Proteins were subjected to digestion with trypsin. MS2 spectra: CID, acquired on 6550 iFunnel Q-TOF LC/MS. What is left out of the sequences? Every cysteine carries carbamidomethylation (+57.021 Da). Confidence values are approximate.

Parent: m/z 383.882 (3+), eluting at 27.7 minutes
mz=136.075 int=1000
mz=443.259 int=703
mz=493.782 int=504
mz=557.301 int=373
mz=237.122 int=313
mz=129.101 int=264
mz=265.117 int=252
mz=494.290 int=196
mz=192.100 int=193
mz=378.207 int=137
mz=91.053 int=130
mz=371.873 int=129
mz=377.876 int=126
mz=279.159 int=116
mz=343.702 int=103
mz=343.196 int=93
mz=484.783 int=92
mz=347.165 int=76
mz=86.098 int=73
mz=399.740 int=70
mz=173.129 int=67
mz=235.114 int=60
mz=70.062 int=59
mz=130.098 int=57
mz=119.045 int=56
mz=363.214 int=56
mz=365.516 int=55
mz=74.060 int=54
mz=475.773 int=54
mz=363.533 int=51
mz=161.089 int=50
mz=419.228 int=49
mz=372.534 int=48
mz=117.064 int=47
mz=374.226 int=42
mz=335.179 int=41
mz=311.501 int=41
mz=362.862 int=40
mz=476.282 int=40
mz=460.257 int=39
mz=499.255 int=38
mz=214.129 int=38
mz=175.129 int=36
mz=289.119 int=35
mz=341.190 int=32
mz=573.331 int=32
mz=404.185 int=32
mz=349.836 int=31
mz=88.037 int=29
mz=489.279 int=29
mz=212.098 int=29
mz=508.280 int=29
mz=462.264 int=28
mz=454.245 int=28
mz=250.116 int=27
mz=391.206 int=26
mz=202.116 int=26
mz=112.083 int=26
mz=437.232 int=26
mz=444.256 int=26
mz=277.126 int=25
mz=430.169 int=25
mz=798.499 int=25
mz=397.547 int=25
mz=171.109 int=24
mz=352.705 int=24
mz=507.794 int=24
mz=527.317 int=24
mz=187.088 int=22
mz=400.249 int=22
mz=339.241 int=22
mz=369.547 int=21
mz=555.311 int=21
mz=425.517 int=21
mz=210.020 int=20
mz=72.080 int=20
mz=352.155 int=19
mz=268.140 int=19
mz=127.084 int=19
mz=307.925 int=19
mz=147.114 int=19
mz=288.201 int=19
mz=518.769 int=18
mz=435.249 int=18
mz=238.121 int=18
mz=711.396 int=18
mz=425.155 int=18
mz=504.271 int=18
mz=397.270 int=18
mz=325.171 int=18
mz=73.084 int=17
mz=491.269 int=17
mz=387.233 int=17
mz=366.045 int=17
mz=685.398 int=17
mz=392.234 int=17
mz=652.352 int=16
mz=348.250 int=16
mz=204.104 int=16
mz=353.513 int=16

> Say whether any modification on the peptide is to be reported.
No, nothing to report.

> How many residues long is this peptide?
10 amino acid residues.

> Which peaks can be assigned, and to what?
347.165 y_3 | 460.257 y_4 | 557.301 y_5 | 279.159 y_5++ | 685.398 y_6 | 343.196 y_6++ | 798.499 y_7 | 399.740 y_7++ | 443.259 y_8++ | 493.782 y_9++ | 265.117 b_2 | 352.155 b_3 | 484.783 y_9-H2O++ | 237.122 a_2 | 377.876 precursor-H2O+++ | 378.207 precursor-NH3+++ | 70.062 P immonium | 74.060 T immonium | 86.098 L/I immonium | 136.075 Y immonium

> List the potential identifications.
YTSIKPLGDR
Reliability: secure
Close rivals: n/a